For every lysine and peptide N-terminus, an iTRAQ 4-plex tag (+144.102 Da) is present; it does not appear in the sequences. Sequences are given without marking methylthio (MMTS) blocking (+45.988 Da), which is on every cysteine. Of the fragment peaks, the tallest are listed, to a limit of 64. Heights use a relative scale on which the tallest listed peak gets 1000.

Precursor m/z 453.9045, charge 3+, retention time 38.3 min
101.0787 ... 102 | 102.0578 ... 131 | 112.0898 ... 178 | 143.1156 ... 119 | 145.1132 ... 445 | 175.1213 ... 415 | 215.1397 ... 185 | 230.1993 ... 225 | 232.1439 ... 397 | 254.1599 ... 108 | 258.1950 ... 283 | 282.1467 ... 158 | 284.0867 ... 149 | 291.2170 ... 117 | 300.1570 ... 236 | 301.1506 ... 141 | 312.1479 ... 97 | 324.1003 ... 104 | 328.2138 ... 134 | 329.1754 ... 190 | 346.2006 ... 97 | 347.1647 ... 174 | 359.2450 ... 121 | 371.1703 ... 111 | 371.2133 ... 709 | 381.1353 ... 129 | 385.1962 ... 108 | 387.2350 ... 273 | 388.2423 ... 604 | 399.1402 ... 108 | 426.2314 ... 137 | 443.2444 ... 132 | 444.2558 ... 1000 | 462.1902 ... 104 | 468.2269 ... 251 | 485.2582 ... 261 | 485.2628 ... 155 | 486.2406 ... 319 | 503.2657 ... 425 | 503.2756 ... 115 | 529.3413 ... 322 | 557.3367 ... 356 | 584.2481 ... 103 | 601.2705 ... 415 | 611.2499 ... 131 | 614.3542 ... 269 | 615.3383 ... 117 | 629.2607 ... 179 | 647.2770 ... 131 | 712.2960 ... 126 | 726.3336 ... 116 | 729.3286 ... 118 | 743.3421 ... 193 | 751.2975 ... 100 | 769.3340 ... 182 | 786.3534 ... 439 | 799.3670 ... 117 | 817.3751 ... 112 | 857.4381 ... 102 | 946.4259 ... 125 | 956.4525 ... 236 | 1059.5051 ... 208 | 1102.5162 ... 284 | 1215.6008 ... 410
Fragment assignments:
* 175.1213 = y1
* 388.2423 = y3
* 503.2657 = y4
* 1102.5162 = y10
* 258.1950 = b1
* 387.2350 = b2
* 444.2558 = b3
* 557.3367 = b4
* 614.3542 = b5
* 857.4381 = b7
* 371.2133 = y3-NH3
* 485.2582 = y4-H2O
* 486.2406 = y4-NH3
* 601.2705 = y5-NH3
* 729.3286 = y6-NH3
* 786.3534 = y7-NH3
* 956.4525 = y9-NH3
* 230.1993 = a1
* 359.2450 = a2
* 529.3413 = a4
Candidate sequences:
#1 LEGLGQDDGRR [99%]
Monoisotopic mass: 1358.7024 Da | Mass error: -7.9 ppm | Explained intensity: 51% | Cleavages seen: 8 of 10 | Protein match: 5-methyltetrahydropteroyltriglutamate--homocysteine methyltransferase (metE, B5ELU7) | Order taken from the database: Q6-D7, G9-R10

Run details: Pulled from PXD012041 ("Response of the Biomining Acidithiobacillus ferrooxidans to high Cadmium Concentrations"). This sample is of Acidithiobacillus ferrooxidans ATCC 53993 origin. Cells washed, sonicated; proteins precipitated, reduced (TCEP), alkylated (MMTS), trypsin-digested, iTRAQ 4-plex labelled (114 control, 115 adapted 100 mM CdSO4, 116 75 mM CdSO4 shock), pooled; nanoLC C18 250 min gradient, TripleTOF 5600 IDA. Digested with trypsin. Instrument | TripleTOF 5600.